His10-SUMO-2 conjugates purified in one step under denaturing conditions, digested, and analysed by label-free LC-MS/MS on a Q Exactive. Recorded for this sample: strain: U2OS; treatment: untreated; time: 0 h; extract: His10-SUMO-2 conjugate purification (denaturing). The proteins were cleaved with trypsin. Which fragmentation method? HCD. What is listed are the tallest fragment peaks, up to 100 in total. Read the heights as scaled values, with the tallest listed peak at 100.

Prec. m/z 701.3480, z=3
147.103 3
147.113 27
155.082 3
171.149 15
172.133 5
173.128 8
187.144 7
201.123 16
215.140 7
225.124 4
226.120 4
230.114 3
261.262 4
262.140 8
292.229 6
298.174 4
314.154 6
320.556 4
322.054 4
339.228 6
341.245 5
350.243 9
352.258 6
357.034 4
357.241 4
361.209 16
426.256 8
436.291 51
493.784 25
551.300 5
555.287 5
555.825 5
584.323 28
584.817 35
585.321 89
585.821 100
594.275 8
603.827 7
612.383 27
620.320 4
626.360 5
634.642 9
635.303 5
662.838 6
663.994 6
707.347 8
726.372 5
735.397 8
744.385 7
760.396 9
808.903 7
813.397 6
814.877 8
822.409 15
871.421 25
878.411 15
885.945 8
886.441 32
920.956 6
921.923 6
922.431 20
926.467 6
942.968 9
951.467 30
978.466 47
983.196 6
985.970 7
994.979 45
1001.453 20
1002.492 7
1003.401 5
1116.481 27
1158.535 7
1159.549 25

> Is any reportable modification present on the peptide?
None.

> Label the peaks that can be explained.
147.113: y1 +K, 262.140: y2 +D, 361.209: y3 +V, 760.396: y7, 493.784: y9^2 +LI, 551.300: y10^2 +D, 735.397: y13^2 +RPD, 885.945: y15^2 +WD, 951.467: y16^2 +M, 634.642: y16^3, 994.979: y17^2 +S, 201.123: b2 +LS, 1001.453: b8, 1116.481: b9 +D, 871.421: b15^2, 920.956: b16^2 +V, 978.466: b17^2 +D, 985.970: y17-H2O^2, 314.154: b3-H2O, 173.128: a2

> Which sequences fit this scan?
1. LSMWDRPDDLIGRADVDK (99%)